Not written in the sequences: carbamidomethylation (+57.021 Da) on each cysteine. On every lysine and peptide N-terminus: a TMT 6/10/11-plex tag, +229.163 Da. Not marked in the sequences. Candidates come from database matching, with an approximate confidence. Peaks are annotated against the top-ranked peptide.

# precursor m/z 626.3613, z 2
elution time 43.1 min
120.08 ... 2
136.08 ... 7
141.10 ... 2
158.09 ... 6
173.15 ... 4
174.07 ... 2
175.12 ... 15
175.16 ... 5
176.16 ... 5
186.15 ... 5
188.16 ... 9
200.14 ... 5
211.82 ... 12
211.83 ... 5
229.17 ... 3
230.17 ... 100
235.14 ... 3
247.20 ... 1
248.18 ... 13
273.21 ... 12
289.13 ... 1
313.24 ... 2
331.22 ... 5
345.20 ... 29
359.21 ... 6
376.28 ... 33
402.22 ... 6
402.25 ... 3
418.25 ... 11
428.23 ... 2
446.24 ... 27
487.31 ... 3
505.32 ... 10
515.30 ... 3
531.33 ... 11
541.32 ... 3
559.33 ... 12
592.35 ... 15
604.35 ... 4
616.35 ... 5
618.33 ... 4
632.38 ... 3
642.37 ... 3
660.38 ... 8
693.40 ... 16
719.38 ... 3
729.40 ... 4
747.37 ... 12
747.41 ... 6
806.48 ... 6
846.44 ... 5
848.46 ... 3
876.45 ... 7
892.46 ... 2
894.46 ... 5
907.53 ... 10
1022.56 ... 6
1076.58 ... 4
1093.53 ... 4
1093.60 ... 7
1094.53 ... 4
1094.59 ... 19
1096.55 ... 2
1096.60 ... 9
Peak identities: 376.28 [y1], 505.32 [y2], 592.35 [y3], 693.40 [y4], 806.48 [y5], 907.53 [y6], 345.20 [b1], 446.24 [b2], 559.33 [b3], 660.38 [b4], 747.41 [b5], 876.45 [b6], 487.31 [y2-H2O], 428.23 [b2-H2O], 541.32 [b3-H2O], 642.37 [b4-H2O], 729.40 [b5-H2O], 418.25 [a2], 531.33 [a3], 632.38 [a4], 848.46 [a6], 230.17 [tag ion]
Assignment: DTLTSEK
Chance of being right: 99%
Precursor error: -3.5 ppm
Intensity explained: 58%
Cleavages seen: 6 of 6
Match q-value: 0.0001
Taxon: Mus musculus
Precursor neutral mass: 1250.708 Da
Order not shown by the fragments: none

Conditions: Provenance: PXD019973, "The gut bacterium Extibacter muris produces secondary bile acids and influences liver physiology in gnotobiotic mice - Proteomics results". The sample was sourced from Mus musculus. Sample conditions: material: liver. Cleaved with trypsin. Data acquired on Q Exactive HF.